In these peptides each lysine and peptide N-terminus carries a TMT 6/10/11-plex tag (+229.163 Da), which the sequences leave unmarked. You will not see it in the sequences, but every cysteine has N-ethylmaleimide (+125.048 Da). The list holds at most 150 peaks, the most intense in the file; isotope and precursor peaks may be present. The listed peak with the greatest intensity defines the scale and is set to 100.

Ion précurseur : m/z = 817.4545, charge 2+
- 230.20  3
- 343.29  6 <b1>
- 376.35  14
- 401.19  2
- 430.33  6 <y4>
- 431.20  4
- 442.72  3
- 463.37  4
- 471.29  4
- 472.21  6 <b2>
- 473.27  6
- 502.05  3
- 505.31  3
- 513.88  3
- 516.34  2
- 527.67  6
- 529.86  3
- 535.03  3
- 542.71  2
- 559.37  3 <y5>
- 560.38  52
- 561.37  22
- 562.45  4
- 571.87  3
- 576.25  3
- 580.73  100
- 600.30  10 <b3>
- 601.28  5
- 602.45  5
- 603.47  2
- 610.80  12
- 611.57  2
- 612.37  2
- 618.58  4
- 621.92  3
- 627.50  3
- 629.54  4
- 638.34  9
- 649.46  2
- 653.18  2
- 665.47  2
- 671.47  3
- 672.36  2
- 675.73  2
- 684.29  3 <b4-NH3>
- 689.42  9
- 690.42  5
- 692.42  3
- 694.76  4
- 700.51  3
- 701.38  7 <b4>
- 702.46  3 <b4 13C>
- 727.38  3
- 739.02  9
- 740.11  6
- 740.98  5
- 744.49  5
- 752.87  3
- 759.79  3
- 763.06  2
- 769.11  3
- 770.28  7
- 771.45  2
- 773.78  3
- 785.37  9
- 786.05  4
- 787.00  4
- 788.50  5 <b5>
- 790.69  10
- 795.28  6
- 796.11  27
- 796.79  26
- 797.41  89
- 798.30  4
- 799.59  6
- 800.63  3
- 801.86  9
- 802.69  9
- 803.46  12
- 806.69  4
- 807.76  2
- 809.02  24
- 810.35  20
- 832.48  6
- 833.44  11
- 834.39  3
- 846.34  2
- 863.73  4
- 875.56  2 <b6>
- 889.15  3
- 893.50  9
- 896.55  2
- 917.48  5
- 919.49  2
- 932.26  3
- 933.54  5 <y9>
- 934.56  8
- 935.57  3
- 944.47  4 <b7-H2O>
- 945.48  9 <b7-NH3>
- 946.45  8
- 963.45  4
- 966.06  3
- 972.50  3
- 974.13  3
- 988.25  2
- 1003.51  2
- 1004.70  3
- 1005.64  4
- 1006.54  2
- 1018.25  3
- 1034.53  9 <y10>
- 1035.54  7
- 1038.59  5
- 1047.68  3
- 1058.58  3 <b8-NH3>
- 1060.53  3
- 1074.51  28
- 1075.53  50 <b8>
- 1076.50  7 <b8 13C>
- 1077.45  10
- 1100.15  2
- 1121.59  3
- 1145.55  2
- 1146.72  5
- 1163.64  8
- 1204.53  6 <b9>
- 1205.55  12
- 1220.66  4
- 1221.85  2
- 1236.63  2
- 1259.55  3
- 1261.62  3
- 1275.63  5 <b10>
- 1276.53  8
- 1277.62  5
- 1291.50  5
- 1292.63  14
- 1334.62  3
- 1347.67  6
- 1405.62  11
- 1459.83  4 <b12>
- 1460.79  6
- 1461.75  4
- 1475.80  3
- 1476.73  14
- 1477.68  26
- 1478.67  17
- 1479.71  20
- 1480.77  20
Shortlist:
  LEQTSSSLEAALR (confidence 90%)
Theoretical neutral mass: 1632.8886 Da | Precursor error: +3.6 ppm | Matched intensity: 13% | Backbone bonds with an ion: 10 of 12 | Protein match: Caskin-2 (Caskin2, Q8VHK1) | Residues: 1147-1159 | Taxon: Mus musculus | Observed mass: 1632.894 Da | Residues the ladder does not order: S7-L8, A11-L12

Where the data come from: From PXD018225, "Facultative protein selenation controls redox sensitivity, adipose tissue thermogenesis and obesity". The sample derives from Mus musculus. The enzyme used for digestion was trypsin. Measured on LTQ Orbitrap Velos (CID). Fragment m/z values are accurate only to about 0.5.